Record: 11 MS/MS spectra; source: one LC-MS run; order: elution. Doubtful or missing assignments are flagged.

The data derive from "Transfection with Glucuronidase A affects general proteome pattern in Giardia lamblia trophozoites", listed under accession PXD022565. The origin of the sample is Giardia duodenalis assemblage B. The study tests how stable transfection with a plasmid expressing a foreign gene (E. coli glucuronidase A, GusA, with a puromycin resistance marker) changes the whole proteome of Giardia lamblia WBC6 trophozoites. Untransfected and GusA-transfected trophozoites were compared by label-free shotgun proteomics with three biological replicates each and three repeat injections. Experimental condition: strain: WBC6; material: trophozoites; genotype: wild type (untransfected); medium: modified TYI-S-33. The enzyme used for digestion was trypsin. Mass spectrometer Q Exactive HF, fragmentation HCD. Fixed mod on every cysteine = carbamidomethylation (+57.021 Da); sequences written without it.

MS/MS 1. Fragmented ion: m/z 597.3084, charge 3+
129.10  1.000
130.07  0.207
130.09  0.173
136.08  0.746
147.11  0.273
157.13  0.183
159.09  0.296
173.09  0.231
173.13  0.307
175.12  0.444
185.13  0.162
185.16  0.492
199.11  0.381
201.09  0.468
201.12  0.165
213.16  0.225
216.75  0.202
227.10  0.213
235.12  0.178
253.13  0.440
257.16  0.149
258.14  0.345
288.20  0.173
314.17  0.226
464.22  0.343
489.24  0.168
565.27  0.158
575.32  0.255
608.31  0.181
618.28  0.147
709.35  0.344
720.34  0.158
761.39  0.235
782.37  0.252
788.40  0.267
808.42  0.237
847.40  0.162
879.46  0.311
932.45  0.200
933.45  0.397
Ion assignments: imm. W = 159.09, y1 = 175.12, y2 = 288.20, y6 = 761.39, b8-NH3 = 782.37
Top candidate: CKVGGISPTQSAWEIR via the M+1 peak
Estimated confidence: possible

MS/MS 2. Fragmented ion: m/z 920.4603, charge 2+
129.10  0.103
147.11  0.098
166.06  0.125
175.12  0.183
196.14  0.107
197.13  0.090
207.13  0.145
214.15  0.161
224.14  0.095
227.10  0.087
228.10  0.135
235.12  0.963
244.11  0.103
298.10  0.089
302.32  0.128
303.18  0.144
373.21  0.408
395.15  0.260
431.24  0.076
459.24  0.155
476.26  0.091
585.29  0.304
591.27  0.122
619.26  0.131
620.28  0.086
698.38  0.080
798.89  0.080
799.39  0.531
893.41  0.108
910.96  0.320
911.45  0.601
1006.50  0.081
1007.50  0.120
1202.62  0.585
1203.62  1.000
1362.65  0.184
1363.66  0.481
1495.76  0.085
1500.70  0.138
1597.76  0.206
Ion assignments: y1 = 175.12, a2 = 214.15, b2-H2O = 224.14, y2 = 303.18, internal PHC = 395.15, b4-NH3 = 459.24, b4 = 476.26, internal PHCPV = 591.27, b5-NH3 = 619.26, y13++ = 798.89, y13++ isotope = 799.39, y7 = 893.41, y8 = 1006.50, y8 isotope = 1007.50, y10 = 1202.62, y10 isotope = 1203.62, y11 = 1362.65, y11 isotope = 1363.66
Top candidate: QLPHCPVLCITSEQR via the M+2 peak
Estimated confidence: confident
Taxon: Giardia duodenalis

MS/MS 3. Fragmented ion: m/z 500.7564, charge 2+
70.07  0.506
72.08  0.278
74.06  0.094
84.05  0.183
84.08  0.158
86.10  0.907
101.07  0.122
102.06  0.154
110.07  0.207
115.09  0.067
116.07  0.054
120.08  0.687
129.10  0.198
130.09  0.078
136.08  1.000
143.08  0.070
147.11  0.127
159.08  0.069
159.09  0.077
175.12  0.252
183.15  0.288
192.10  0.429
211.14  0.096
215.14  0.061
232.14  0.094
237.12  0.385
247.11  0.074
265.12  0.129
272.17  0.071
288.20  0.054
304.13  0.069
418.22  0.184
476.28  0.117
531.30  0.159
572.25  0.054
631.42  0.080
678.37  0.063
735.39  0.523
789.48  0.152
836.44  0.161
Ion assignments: imm. T = 74.06, imm. L/I = 86.10, imm. F = 120.08, imm. Y = 136.08, internal TG = 159.08, imm. W = 159.09, y1 = 175.12, y2 = 232.14, a2 = 237.12, b2-H2O = 247.11, b2 = 265.12, b3-H2O = 304.13, y3 = 418.22, y4 = 531.30, y5 = 678.37, y6 = 735.39, y7 = 836.44
Top candidate: YTGFLWGR via the M+1 peak
Estimated confidence: confident

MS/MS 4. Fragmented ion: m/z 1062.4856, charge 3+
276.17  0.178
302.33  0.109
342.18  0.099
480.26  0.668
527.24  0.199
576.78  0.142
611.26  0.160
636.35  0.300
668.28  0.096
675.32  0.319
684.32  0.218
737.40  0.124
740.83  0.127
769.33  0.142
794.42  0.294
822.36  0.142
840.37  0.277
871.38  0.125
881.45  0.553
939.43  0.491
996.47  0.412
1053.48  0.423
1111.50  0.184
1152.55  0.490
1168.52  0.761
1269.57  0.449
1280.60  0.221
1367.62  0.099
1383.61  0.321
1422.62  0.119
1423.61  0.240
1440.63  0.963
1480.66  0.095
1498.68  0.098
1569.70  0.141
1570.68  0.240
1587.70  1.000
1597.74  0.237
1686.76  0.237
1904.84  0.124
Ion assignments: y2 = 276.17, internal NVQ = 342.18, y4 = 480.26, b10++ = 527.24, b11++ = 576.78, b5 = 611.26, y6 = 636.35, b6 = 668.28, b13-H2O++ = 675.32, b13++ = 684.32, y7 = 737.40, b14-H2O++ = 740.83, b7 = 769.33, y8 = 794.42, b8-H2O = 822.36, b8 = 840.37, y9 = 881.45, b9 = 939.43, y10 = 996.47, b10 = 1053.48, y11 = 1111.50, b11 = 1152.55, y12 = 1168.52, y13 = 1269.57, b12 = 1280.60, b13 = 1367.62, y14 = 1383.61, y15-H2O = 1422.62, y15-NH3 = 1423.61, y15 = 1440.63, b14-H2O = 1480.66, b14 = 1498.68, y16-H2O = 1569.70, y16-NH3 = 1570.68, y16 = 1587.70, b15 = 1597.74, y17 = 1686.76, y19 = 1904.84
Top candidate: LDHNMGTAVNVQSMVFGNTGDDSGTGVGFTR via the M+1 peak
Estimated confidence: confident
Taxon: Giardia duodenalis

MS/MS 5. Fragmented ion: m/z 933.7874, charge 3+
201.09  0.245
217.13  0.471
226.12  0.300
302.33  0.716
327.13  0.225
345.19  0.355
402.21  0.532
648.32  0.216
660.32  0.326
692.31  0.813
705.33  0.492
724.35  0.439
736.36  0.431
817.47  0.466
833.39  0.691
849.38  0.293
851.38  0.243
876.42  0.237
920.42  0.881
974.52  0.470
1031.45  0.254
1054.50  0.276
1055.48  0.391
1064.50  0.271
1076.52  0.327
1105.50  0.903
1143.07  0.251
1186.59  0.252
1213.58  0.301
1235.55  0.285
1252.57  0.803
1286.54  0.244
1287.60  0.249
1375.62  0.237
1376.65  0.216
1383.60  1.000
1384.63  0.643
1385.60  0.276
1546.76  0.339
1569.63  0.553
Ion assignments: y13++ = 692.31, y7 = 851.38, y9 = 1055.48, y12 = 1286.54, y13 = 1383.60
Top candidate: ISQYVQ(deam)DTPLVGLPGSSGFSGICQMR via the M+1 peak
Estimated confidence: unlikely
Alternative assignments: ISQ(deam)YVQDTPLVGLPGSSGFSGICQMR via the M+1 peak, unlikely; ISQYVQDTPLVGLPGSSGFSGICQMR via the M+2 peak, unlikely

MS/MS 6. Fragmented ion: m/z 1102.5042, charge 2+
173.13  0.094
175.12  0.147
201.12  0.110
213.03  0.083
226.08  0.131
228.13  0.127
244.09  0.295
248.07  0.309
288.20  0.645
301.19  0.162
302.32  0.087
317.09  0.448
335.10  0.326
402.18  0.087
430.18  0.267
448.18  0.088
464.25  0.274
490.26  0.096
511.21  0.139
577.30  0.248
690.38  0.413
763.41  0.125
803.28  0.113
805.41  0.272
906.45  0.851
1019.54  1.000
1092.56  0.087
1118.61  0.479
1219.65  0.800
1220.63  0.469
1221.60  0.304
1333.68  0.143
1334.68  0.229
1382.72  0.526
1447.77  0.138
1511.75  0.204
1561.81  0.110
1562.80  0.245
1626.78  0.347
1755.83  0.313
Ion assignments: internal SI-CO = 173.13, y1 = 175.12, internal SI = 201.12, b2 = 248.07, y2 = 288.20, b3-H2O = 317.09, b3 = 335.10, b4-H2O = 430.18, b4 = 448.18, y4 = 490.26, y5 = 577.30, y6 = 690.38, b7-H2O = 803.28, y7 = 805.41, y8 = 906.45, y9 = 1019.54, y10 = 1118.61, y11 = 1219.65, y12 = 1382.72, y13 = 1511.75, y14 = 1626.78, y15 = 1755.83
Top candidate: SCSIEDEYTVITDLSSDLR via the M+1 peak
Estimated confidence: confident

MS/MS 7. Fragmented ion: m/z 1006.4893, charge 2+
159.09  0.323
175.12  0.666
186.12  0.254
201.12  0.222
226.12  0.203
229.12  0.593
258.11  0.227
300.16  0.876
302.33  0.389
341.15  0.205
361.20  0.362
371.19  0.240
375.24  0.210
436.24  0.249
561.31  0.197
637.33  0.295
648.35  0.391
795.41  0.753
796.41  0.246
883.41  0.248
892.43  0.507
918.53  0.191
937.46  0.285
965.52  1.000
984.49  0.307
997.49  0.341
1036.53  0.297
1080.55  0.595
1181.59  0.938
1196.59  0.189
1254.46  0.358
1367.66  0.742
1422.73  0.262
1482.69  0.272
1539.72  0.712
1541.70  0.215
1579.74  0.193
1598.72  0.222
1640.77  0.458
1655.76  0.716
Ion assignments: imm. W = 159.09, y1 = 175.12, a2 = 201.12, b2 = 229.12, internal DAA = 258.11, b3 = 300.16, y2 = 361.20, b4 = 371.19, y4 = 561.31, y5 = 648.35, y6 = 795.41, y16-NH3++ = 883.41, y8 = 965.52, y9 = 1080.55, y10 = 1181.59, y11 = 1367.66, y12 = 1482.69, y13 = 1539.72, y14 = 1640.77
Top candidate: LDAATGDWTDGIFSSIWR via the M+1 peak
Estimated confidence: probable
Taxon: Giardia duodenalis

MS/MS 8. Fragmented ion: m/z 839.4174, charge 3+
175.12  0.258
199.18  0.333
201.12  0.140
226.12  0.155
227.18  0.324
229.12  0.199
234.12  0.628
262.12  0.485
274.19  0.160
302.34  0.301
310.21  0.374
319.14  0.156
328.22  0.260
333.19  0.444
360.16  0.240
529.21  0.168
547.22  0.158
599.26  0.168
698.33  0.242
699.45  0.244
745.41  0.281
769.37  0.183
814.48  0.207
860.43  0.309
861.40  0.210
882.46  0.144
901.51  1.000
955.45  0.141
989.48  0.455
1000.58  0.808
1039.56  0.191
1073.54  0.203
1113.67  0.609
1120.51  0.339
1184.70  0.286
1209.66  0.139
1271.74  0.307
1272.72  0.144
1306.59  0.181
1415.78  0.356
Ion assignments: a2 = 199.18, b2 = 227.18, b3-H2O = 310.21, b3 = 328.22, y2 = 333.19, internal PQGGCV = 599.26, y6 = 745.41, y7 = 860.43, y8 = 989.48, b10 = 1039.56, y9 = 1120.51, b12 = 1209.66, y10 = 1306.59
Top candidate: ILTLPQGGCVVAWMEDGQNIWK via the M+1 peak
Estimated confidence: probable

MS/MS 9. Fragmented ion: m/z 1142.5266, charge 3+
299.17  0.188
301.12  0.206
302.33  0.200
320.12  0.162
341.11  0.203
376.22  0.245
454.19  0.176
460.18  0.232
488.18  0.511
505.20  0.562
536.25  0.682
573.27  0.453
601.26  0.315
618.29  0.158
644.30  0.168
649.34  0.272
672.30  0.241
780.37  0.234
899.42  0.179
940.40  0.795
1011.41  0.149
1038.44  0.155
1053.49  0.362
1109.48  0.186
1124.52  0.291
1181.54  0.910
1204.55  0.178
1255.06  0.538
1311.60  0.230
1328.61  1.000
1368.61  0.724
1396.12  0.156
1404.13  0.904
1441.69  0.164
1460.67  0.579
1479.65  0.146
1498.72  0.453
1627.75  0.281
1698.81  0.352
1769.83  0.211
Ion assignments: internal NAL = 299.17, internal DNA = 301.12, b3 = 320.12, y4 = 376.22, b5-NH3 = 488.18, b5 = 505.20, y5 = 536.25, b6-NH3 = 601.26, b6 = 618.29, y6 = 649.34, b7-NH3 = 672.30, y7 = 780.37, b9-NH3 = 899.42, y8 = 940.40, y9 = 1053.49, y10 = 1124.52, y11 = 1181.54, y22++ = 1204.55, y23++ = 1255.06, y24++ = 1311.60, y12 = 1328.61, y25++ = 1368.61, y26++ = 1404.13, y13 = 1441.69, y27++ = 1460.67, y14 = 1498.72, y15 = 1627.75, y16 = 1698.81, y17 = 1769.83
Top candidate: GFDNALANITEEQDHAAEGIFGAICMICGTAK via the M+1 peak
Estimated confidence: confident

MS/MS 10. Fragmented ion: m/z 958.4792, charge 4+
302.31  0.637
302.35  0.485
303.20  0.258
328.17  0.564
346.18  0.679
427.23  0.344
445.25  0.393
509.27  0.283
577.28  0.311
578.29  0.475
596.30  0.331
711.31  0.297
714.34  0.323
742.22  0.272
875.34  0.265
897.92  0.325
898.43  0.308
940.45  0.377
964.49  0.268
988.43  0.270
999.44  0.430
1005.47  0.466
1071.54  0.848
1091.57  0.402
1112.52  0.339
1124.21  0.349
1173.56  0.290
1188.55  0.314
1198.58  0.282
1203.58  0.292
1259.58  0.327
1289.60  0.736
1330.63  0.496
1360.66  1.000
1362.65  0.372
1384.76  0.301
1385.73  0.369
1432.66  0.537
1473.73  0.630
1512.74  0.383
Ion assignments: internal PFT-H2O = 328.17, internal PFT = 346.18, internal PPSVQ = 509.27, y5 = 577.28, internal PPSVQS = 596.30, internal PFHDVD = 711.31, y6 = 714.34, y8-H2O = 940.45, b19-NH3++ = 1005.47, y9 = 1071.54, y20++ = 1091.57, b21-H2O++ = 1112.52, y11 = 1289.60, y13 = 1473.73
Top candidate: DVPFTVLSAQFSHGCPPSVQSIIASMIPFHDVDTK via the M+3 peak
Estimated confidence: possible

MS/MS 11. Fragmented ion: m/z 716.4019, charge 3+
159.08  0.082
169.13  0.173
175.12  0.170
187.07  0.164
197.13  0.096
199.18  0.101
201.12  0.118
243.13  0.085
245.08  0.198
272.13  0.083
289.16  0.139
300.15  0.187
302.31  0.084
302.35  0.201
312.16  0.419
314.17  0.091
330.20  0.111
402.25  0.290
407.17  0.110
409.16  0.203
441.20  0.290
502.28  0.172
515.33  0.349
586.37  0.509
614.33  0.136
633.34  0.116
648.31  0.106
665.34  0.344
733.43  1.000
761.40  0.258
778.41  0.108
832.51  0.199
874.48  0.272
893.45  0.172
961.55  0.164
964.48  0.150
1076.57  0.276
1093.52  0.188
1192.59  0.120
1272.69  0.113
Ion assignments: internal PV-CO = 169.13, y1 = 175.12, internal PV = 197.13, a2 = 199.18, internal DE = 245.08, y2-NH3 = 272.13, y2 = 289.16, internal PVD = 312.16, y3 = 402.25, internal CVF = 407.17, internal PVDE = 441.20, y4 = 515.33, y5 = 586.37, b5 = 614.33, y6 = 733.43, b6 = 761.40, y7 = 832.51, b7 = 874.48, y8 = 961.55, y9 = 1076.57, y11 = 1272.69
Top candidate: ILQCVFLPVDEVFALINR via the M+1 peak
Estimated confidence: probable
Taxon: Giardia duodenalis